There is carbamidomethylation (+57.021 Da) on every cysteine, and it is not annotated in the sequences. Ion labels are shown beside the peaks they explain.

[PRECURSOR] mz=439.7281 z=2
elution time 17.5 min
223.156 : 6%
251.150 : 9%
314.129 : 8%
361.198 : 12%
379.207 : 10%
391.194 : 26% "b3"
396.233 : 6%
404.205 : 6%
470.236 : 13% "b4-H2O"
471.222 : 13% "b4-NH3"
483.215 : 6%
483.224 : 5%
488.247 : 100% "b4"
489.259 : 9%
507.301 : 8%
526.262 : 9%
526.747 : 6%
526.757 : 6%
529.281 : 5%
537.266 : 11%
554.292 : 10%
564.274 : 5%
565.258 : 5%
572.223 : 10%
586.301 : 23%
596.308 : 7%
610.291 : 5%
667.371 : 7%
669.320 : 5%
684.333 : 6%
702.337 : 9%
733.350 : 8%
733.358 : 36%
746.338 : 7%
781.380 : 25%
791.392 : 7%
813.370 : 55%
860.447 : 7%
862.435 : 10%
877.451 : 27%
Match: LYNPSER
Est. probability: 65%
Neutral mass: 877.442 Da

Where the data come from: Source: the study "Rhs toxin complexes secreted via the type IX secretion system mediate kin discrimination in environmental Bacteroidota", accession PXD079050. In terms of species, the sample is from Chryseobacterium nematophagum. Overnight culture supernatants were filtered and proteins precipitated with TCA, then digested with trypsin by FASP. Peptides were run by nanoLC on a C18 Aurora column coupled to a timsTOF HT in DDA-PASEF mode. Conditions of this sample: material: culture supernatant (secreted proteins); time: overnight culture; extract: TCA precipitation. Digested with trypsin. For these measurements the instrument was timsTOF HT.